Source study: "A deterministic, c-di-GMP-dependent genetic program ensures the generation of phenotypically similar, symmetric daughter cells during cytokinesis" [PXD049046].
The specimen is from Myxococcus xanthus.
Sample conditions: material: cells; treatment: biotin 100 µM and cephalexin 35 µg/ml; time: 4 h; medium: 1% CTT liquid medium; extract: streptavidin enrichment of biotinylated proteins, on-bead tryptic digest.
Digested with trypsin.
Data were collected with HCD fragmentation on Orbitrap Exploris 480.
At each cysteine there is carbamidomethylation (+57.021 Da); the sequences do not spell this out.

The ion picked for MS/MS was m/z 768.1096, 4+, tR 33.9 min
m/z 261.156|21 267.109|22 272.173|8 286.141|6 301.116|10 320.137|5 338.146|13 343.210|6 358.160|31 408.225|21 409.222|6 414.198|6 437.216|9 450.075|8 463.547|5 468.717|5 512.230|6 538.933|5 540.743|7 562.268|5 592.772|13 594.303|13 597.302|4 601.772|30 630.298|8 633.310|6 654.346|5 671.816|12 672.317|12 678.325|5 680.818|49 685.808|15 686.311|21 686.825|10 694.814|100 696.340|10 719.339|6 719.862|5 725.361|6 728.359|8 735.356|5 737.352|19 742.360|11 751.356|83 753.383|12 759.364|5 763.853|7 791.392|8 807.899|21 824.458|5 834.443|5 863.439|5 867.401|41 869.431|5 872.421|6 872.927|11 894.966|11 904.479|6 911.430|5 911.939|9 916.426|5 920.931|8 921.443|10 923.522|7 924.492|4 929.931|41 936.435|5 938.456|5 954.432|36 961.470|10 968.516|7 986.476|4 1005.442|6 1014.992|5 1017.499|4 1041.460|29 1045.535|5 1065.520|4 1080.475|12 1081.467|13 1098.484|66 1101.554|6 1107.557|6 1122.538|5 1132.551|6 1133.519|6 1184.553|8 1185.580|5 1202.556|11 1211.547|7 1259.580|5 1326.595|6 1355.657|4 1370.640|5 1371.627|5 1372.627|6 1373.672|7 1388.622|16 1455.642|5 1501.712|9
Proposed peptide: EHAVIVHEGDDWIIEDLGSSN[Deamidated]GTWFNK [favoured]
Measured neutral mass: 3068.409 Da
Peak identities: y2 at 261.16 | y3 at 408.23 | y4 at 594.30 | y7 at 867.40 | y8 at 954.43 | y9 at 1041.46 | y10 at 1098.48 | y12 at 1326.60 | y13 at 1455.64 | y24 3+ at 911.43 | b2 at 267.11 | b3 at 338.15 | b4 at 437.22 | b11 at 1202.56 | b11 2+ at 601.77 | b12 at 1388.62 | b12 2+ at 694.81 | b12 3+ at 463.55 | b13 at 1501.71 | b13 2+ at 751.36 | b14 2+ at 807.90 | b14 3+ at 538.93 | b15 2+ at 872.42 | b16 2+ at 929.93 | b17 2+ at 986.48 | b18 2+ at 1014.99 | y5-NH3 at 678.33 | y6-NH3 at 735.36 | y8-H2O 2+ at 468.72 | y9-H2O 2+ at 512.23 | y10-H2O at 1080.48 | y10-NH3 at 1081.47 | y10-H2O 2+ at 540.74 | b3-H2O at 320.14 | b11-H2O 2+ at 592.77 | b12-H2O 2+ at 685.81 | b13-H2O 2+ at 742.36 | b16-H2O 2+ at 920.93 | a4 at 409.22 | precursor-NH3 4+ at 763.85 | internal DLG at 286.14 | internal IED at 358.16 | b12-H2O 2+ M+1 at 686.31 | b15 2+ M+1 at 872.93